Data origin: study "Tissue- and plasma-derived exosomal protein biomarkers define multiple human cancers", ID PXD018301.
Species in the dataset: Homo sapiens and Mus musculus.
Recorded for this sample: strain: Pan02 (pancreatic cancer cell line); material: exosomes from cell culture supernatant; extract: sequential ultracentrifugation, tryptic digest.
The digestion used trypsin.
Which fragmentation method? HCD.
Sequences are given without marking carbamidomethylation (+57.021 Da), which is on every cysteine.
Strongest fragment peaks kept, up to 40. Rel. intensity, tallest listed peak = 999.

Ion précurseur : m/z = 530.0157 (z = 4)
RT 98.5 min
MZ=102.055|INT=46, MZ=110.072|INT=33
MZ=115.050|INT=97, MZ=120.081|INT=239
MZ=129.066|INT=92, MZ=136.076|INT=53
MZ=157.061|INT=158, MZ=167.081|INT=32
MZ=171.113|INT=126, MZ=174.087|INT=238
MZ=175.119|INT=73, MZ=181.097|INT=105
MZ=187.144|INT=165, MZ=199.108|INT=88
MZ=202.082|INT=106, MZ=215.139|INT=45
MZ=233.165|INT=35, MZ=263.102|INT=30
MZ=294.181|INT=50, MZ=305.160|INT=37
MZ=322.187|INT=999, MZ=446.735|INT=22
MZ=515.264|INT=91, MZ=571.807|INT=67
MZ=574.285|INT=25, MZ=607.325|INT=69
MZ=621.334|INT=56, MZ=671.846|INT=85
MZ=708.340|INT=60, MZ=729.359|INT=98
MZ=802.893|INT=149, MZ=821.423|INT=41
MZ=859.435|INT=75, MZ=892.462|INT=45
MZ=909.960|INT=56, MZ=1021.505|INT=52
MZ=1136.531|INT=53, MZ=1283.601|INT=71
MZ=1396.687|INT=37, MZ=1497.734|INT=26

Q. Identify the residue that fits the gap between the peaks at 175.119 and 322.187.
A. The distance between the peaks is 147.068, which fits the residue mass of phenylalanine (F), 147.068.

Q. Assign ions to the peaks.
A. 175.119 = y1, 322.187 = y2, 621.334 = y5, 892.462 = y7, 446.735 = y7 2+, 515.264 = y8 2+, 571.807 = y9 2+, 607.325 = y10 2+, 671.846 = y11 2+, 729.359 = y12 2+, 802.893 = y13 2+, 859.435 = y14 2+, 909.960 = y15 2+, 202.082 = b2, 305.160 = y2-NH3, 174.087 = a2, 171.113 = int PT-CO, 181.097 = int PT-H2O, 187.144 = int TL-CO, 199.108 = int PT, 215.139 = int TL, 263.102 = int FD, 574.285 = int PTLFD, 102.055 = imm(E), 110.072 = imm(H), 120.081 = imm(F)

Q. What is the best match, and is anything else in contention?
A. NSPTLFDEALHRDLADFR (confidence 99%)